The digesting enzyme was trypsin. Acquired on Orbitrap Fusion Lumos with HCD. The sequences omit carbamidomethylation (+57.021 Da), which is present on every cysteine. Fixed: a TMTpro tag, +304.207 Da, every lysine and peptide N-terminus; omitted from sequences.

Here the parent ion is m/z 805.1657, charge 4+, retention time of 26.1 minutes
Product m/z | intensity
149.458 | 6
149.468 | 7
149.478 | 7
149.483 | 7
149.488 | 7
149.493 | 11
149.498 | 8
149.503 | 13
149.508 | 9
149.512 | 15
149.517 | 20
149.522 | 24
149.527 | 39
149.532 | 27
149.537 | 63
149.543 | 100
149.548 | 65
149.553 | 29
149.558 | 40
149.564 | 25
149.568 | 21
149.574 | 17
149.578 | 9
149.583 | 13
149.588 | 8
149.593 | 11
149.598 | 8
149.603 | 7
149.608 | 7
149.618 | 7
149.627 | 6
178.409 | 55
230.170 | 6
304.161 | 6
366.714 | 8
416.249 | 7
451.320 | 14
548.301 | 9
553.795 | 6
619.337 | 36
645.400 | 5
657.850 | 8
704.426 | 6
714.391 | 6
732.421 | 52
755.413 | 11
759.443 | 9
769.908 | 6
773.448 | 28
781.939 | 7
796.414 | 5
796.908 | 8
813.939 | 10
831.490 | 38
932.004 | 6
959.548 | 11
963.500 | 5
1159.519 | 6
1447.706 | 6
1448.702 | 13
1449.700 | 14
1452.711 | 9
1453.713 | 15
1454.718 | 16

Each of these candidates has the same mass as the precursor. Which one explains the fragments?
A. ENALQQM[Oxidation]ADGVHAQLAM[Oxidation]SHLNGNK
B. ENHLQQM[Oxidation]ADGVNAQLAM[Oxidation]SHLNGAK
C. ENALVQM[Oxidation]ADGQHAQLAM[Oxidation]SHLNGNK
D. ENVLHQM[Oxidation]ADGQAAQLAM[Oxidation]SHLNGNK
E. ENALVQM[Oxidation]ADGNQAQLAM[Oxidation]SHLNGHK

The peptide is ENALVQM[Oxidation]ADGNQAQLAM[Oxidation]SHLNGHK (E).

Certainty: 99%
Peak assignments: 451.32 [y1], 645.40 [y3], 759.44 [y4], 657.85 [y9++], 714.39 [y10++], 813.94 [y12++], 963.50 [y15++], 548.30 [b2], 619.34 [b3], 732.42 [b4], 831.49 [b5], 959.55 [b6], 769.91 [y11-NH3++], 781.94 [y12-CH4SO++], 704.43 [a4]